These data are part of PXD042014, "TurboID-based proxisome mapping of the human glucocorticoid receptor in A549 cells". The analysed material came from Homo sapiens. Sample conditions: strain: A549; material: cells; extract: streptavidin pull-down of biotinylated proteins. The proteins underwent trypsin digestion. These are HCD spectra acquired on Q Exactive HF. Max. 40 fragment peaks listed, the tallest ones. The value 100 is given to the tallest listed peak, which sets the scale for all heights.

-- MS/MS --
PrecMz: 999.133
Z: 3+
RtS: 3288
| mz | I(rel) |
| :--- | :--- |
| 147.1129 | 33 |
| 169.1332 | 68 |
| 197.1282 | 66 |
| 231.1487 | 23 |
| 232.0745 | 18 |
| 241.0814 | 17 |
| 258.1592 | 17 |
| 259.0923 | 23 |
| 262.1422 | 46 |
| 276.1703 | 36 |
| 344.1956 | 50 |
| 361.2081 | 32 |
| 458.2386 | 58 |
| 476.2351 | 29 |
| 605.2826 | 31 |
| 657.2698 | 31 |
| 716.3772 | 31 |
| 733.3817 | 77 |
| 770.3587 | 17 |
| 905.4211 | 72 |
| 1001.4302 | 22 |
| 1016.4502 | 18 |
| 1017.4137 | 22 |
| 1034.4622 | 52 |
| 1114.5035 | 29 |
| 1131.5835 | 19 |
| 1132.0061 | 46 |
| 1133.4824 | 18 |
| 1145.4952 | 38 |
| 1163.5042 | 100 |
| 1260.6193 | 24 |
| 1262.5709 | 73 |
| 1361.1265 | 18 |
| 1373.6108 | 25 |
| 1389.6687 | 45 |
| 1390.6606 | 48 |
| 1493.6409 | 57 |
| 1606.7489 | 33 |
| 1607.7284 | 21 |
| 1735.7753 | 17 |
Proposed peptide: KFPVFNPATEEELCQVEEGDKEDVDK (prob. 0.99)
Elemental formula: C130H199N31O48S; Calculated mass: 2994.3804 Da; Organism: Homo sapiens; Stretches of unproven order: K1-F2, P3-E10, C14-Q15, G19-D20
Peak assignments: 1163.5042 (y10); 733.3817 (y6); 1262.5709 (y11); 905.4211 (y8); 169.1332 (internal-PV-CO); 197.1282 (internal-PV); 458.2386 (internal-PVFN); 1493.6409 (y13); 1034.4622 (y9); 344.1956 (internal-FPV); 1390.6606 (b12 M+1); 1132.0061 (b20++); 262.1422 (y2); 1389.6687 (b12); 1145.4952 (y10-H2O); 276.1703 (b2); 147.1129 (y1); 361.2081 (y3); 605.2826 (y5); 657.2698 (internal-PATEEE); 716.3772 (b6-NH3); 476.2351 (y4); 1373.6108 (y12-NH3); 1260.6193 (b11); 259.0923 (internal-EE); 1131.5835 (b10); 232.0745 (internal-CQ); 1016.4502 (y9-H2O); 258.1592 (b2-H2O); 241.0814 (internal-EE-H2O); 1735.7753 (y15)